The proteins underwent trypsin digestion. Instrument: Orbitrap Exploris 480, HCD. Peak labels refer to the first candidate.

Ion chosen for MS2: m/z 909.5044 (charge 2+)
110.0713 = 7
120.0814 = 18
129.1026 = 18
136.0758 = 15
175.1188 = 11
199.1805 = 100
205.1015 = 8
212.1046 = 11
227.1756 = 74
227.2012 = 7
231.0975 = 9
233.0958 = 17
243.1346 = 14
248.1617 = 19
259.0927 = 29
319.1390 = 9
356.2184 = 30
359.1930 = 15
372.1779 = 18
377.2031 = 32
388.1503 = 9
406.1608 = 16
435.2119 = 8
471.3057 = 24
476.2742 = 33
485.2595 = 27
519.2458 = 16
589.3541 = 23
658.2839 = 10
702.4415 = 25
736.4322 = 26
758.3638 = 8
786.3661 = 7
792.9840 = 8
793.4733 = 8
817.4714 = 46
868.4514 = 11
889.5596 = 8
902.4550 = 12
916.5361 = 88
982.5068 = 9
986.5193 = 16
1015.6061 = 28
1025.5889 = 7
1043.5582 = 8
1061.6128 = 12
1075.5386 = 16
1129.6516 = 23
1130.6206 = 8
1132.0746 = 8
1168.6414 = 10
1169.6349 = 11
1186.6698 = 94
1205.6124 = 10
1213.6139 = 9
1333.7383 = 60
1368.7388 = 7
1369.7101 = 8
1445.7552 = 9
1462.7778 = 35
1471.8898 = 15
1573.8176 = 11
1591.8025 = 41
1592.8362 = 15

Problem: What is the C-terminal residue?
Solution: Lysine (K)

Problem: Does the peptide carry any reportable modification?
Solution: None.

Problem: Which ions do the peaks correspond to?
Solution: [(248.1617, "y2"), (377.2031, "y3"), (476.2742, "y4"), (589.3541, "y5"), (702.4415, "y6"), (817.4714, "y7"), (916.5361, "y8"), (1015.6061, "y9"), (1129.6516, "y10"), (1186.6698, "y11"), (1333.7383, "y12"), (1462.7778, "y13"), (227.1756, "b2"), (356.2184, "b3"), (485.2595, "b4"), (902.4550, "b8"), (129.1026, "y1-H2O"), (359.1930, "y3-H2O"), (1169.6349, "y11-NH3"), (1445.7552, "y13-NH3"), (1573.8176, "y14-H2O"), (786.3661, "b7-NH3"), (199.1805, "a2"), (231.0975, "int. ET"), (243.1346, "int. IE"), (259.0927, "int. EE"), (319.1390, "int. FGN"), (372.1779, "int. IEE"), (388.1503, "int. EEF-H2O"), (406.1608, "int. EEF"), (519.2458, "int. IEEF"), (120.0814, "imm(F)")]

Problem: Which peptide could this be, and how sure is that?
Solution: IIEEFGNVVDLLVETK - 99%

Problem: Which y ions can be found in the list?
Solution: y2, y3, y4, y5, y6, y7, y8, y9, y10, y11, y12 and y13.

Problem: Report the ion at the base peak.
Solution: The peak at m/z 199.1805 is the ion a2, which here means the first 2 residues (II), charge 1+, minus CO.